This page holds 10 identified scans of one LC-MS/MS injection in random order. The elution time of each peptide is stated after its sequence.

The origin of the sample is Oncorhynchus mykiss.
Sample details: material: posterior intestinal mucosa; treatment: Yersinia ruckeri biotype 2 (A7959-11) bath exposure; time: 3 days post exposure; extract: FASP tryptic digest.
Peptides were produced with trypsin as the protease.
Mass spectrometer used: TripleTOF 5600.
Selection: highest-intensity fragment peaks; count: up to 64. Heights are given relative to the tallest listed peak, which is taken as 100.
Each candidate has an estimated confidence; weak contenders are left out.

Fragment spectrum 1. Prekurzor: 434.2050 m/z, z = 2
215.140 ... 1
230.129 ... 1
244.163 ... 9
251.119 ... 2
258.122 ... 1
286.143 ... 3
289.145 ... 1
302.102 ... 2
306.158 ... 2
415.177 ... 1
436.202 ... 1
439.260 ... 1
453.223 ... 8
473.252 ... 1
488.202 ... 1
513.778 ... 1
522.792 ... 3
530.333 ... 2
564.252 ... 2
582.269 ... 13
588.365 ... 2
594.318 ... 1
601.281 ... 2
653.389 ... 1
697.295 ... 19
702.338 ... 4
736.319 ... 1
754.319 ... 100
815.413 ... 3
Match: IGDEFMR (confidence 0.99)
Fragment matches: 286.143 -> b3, 306.158 -> y2, 415.177 -> b4, 436.202 -> y3-NH3, 453.223 -> y3, 564.252 -> y4-H2O, 582.269 -> y4, 697.295 -> y5, 736.319 -> y6-H2O, 754.319 -> y6
Eluted at 39.3 min

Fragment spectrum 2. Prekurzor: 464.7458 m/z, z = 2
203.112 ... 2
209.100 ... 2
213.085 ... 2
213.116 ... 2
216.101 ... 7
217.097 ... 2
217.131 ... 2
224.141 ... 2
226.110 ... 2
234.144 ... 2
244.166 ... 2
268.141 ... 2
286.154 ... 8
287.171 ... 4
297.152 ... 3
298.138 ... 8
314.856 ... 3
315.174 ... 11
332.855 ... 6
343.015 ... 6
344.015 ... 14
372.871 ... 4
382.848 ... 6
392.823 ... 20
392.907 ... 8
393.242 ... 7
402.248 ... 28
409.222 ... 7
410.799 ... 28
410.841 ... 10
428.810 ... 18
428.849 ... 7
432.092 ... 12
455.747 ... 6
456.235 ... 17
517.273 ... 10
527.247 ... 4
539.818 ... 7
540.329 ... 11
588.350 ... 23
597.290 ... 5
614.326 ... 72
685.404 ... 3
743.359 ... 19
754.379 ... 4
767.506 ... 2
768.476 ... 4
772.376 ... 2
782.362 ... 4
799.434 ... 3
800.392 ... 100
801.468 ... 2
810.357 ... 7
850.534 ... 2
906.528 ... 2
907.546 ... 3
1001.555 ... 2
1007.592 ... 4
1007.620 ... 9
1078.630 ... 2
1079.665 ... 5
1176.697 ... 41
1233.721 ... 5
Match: KGEPDVQR (confidence 0.99)
Fragment matches: 286.154 -> y2-NH3, 287.171 -> a3, 297.152 -> b3-H2O, 298.138 -> b3-NH3, 402.248 -> y3, 455.747 -> prec-H2O++, 456.235 -> prec-NH3++, 517.273 -> y4, 527.247 -> b5, 597.290 -> y5-NH3, 614.326 -> y5, 743.359 -> y6, 754.379 -> b7, 800.392 -> y7
Eluted at 10.7 min

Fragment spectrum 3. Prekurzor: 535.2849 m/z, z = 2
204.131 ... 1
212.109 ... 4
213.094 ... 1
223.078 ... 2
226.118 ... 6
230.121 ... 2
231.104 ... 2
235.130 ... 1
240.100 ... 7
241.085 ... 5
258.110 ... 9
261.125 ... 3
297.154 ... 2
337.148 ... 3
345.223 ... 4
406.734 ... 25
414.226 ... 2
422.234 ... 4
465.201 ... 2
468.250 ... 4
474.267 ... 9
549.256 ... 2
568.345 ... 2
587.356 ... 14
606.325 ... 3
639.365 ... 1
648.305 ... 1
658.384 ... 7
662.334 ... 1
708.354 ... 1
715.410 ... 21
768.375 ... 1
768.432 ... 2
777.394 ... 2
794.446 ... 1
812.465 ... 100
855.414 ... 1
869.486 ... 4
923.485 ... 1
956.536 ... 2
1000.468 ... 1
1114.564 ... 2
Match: EQPGALEVAR (confidence 0.99)
Fragment matches: 226.118 -> internal QP, 240.100 -> b2-H2O, 241.085 -> b2-NH3, 258.110 -> b2, 337.148 -> b3-H2O, 345.223 -> y3, 406.734 -> y8++, 465.201 -> b5-H2O, 474.267 -> y4, 587.356 -> y5, 658.384 -> y6, 715.410 -> y7, 794.446 -> y8-H2O, 812.465 -> y8, 923.485 -> y9-NH3
Eluted at 31.9 min

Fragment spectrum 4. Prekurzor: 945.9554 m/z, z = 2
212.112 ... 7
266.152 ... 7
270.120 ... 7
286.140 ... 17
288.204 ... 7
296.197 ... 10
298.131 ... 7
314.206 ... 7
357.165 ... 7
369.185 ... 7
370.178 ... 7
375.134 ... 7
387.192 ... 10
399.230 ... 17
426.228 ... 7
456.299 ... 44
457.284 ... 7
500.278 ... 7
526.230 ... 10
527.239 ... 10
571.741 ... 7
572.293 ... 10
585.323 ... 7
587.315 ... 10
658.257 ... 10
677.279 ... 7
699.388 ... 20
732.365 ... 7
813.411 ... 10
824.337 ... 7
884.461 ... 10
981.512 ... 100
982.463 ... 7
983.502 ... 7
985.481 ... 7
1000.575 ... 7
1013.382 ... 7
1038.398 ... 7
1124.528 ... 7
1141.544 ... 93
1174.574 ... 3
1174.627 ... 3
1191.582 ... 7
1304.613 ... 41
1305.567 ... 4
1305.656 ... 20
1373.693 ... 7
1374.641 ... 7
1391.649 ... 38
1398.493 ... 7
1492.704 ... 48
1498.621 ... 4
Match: GEVITSYC(cam)PANNEPIAR (confidence 0.99)
Fragment matches: 286.140 -> b3, 399.230 -> b4, 456.299 -> y4, 500.278 -> b5, 526.230 -> internal PANNE, 587.315 -> b6, 699.388 -> y6, 732.365 -> b7-H2O, 813.411 -> y7, 884.461 -> y8, 981.512 -> y9, 1124.528 -> y10-NH3, 1141.544 -> y10, 1304.613 -> y11, 1374.641 -> y12-NH3, 1391.649 -> y12, 1492.704 -> y13
Eluted at 45.9 min

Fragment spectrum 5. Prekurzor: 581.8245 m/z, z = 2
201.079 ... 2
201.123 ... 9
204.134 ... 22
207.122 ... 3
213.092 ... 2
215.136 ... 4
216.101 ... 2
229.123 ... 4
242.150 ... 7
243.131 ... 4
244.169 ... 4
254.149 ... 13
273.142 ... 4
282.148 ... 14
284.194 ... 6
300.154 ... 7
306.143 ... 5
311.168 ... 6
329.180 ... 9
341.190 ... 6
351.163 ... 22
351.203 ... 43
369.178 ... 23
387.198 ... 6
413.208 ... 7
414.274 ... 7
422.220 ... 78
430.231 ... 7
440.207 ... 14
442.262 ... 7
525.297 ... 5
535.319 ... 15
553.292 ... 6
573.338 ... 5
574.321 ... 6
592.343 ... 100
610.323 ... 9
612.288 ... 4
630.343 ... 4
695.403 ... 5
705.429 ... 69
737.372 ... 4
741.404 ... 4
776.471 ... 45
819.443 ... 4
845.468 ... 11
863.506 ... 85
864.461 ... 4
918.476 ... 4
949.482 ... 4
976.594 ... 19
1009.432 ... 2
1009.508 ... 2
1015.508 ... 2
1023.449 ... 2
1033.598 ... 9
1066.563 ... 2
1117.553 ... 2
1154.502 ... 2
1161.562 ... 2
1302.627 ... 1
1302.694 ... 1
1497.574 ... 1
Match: EGLSALGIAFGK (confidence 0.99)
Fragment matches: 201.123 -> internal LS, 204.134 -> y2, 242.150 -> internal ALG, 282.148 -> b3-H2O, 300.154 -> b3, 329.180 -> internal GLSA, 351.203 -> y3, 369.178 -> b4-H2O, 440.207 -> b5-H2O, 535.319 -> y5, 553.292 -> b6-H2O, 592.343 -> y6, 610.323 -> b7-H2O, 705.429 -> y7, 741.404 -> b8, 776.471 -> y8, 863.506 -> y9, 976.594 -> y10, 1033.598 -> y11
Eluted at 67.8 min

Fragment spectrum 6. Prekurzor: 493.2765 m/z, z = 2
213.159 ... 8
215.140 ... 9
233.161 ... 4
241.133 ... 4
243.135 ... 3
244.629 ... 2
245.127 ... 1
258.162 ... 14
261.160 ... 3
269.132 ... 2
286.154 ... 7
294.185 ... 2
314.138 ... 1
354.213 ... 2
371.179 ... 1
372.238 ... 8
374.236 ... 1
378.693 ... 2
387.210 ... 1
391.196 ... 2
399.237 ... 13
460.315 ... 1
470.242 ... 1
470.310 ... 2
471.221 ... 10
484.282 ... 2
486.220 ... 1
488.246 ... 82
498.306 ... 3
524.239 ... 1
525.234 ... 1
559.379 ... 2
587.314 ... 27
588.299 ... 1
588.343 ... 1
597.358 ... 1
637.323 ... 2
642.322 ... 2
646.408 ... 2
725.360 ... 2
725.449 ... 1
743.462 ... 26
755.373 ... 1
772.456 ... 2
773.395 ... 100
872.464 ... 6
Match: LVWVPSER (confidence 0.99)
Fragment matches: 213.159 -> b2, 244.629 -> y4++, 286.154 -> y2-H2O, 314.138 -> internal PSE, 378.693 -> y6-NH3++, 391.196 -> y3, 399.237 -> b3, 470.242 -> y4-H2O, 470.310 -> a4, 471.221 -> y4-NH3, 488.246 -> y4, 498.306 -> b4, 587.314 -> y5, 755.373 -> y6-H2O, 773.395 -> y6, 872.464 -> y7
Eluted at 49.6 min

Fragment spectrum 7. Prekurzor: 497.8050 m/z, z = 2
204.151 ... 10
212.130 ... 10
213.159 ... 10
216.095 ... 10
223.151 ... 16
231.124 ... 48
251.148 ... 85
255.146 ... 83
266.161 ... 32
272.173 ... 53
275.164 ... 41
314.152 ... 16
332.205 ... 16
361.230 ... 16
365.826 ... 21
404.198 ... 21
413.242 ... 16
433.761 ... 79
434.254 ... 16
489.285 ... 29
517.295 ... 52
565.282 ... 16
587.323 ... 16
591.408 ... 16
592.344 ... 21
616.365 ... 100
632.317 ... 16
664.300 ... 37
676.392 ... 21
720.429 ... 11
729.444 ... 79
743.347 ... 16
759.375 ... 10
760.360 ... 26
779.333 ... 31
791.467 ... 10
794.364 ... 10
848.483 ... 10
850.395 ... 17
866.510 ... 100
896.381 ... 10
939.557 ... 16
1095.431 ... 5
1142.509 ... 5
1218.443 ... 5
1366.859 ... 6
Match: KHIVLEAGK (confidence 0.99)
Fragment matches: 213.159 -> internal IV, 251.148 -> internal HI, 266.161 -> b2, 361.230 -> b3-H2O, 433.761 -> y8++, 489.285 -> prec-NH3++, 517.295 -> y5, 591.408 -> b5, 616.365 -> y6, 720.429 -> b6, 729.444 -> y7, 791.467 -> b7, 848.483 -> b8, 866.510 -> y8
Eluted at 16.6 min

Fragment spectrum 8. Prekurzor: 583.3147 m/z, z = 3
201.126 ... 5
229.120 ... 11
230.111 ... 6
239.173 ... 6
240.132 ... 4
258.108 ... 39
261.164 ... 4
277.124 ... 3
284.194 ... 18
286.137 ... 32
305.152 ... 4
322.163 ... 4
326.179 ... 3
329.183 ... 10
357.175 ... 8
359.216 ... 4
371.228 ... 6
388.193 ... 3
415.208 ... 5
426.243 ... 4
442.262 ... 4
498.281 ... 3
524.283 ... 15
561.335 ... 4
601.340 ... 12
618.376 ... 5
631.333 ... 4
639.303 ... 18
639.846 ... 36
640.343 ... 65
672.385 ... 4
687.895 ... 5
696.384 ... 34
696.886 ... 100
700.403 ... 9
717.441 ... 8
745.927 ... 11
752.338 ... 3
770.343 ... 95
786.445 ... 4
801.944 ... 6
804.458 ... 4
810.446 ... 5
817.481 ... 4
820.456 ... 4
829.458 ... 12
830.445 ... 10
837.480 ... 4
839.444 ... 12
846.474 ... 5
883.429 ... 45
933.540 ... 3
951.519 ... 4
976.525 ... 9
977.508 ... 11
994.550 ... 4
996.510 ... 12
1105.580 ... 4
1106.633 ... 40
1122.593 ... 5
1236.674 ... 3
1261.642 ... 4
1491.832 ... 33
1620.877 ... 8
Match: AGEVLGDLFEVSSIRR (confidence 0.99)
Fragment matches: 230.111 -> a3, 258.108 -> b3, 329.183 -> a4, 357.175 -> b4, 359.216 -> y6++, 601.340 -> y5-NH3, 618.376 -> y5, 631.333 -> y11-NH3++, 639.846 -> y11++, 696.384 -> y12++, 700.403 -> y6-NH3, 717.441 -> y6, 745.927 -> y13++, 810.446 -> y14++, 829.458 -> y7-NH3, 830.445 -> y15-NH3++, 846.474 -> y7, 976.525 -> y8-NH3, 1106.633 -> y9, 1261.642 -> y11-NH3
Eluted at 69.3 min

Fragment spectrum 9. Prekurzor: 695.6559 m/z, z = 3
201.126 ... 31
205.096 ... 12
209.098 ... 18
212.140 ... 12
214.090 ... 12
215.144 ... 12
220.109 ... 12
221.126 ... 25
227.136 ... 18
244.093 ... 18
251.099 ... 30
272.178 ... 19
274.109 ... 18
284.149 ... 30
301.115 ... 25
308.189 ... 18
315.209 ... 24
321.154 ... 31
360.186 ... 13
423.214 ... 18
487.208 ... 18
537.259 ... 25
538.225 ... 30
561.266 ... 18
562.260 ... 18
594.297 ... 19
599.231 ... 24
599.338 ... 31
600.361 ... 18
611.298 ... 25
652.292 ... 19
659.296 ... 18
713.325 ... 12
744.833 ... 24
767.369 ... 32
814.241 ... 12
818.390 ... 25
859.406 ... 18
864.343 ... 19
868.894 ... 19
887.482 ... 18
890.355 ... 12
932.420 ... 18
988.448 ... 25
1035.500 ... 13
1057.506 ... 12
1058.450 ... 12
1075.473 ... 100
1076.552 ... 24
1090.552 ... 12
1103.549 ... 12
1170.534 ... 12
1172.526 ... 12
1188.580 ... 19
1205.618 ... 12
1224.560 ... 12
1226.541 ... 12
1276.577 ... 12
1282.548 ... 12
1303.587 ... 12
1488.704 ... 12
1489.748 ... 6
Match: GAGYTFGQDISETFNHANR (confidence 0.99)
Fragment matches: 611.298 -> y5, 652.292 -> y11++, 744.833 -> y13++, 818.390 -> y14++, 859.406 -> y7, 868.894 -> y15++, 988.448 -> y8, 1058.450 -> y9-NH3, 1075.473 -> y9, 1170.534 -> y10-H2O, 1188.580 -> y10, 1226.541 -> b12, 1303.587 -> y11, 1488.704 -> y13
Eluted at 58.8 min

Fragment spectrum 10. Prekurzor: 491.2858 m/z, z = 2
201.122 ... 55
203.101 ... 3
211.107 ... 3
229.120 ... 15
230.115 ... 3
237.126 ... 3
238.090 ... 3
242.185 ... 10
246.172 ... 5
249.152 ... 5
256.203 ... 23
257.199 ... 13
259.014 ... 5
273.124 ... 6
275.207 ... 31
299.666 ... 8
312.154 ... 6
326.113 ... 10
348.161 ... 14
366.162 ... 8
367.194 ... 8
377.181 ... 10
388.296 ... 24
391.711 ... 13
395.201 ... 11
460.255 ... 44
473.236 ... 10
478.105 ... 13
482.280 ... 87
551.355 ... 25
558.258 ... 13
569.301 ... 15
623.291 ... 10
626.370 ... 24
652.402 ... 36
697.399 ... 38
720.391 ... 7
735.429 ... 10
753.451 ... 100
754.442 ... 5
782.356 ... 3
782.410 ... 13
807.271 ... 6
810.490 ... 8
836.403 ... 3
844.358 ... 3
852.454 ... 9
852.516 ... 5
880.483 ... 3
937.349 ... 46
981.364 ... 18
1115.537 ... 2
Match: EVTTYIKK (confidence 0.99)
Fragment matches: 201.122 -> a2, 203.101 -> internal TT, 211.107 -> b2-H2O, 229.120 -> b2, 242.185 -> internal IK, 257.199 -> y2-H2O, 275.207 -> y2, 312.154 -> b3-H2O, 388.296 -> y3, 482.280 -> prec-H2O++, 551.355 -> y4, 652.402 -> y5, 735.429 -> y6-H2O, 753.451 -> y6, 852.516 -> y7
Eluted at 22.6 min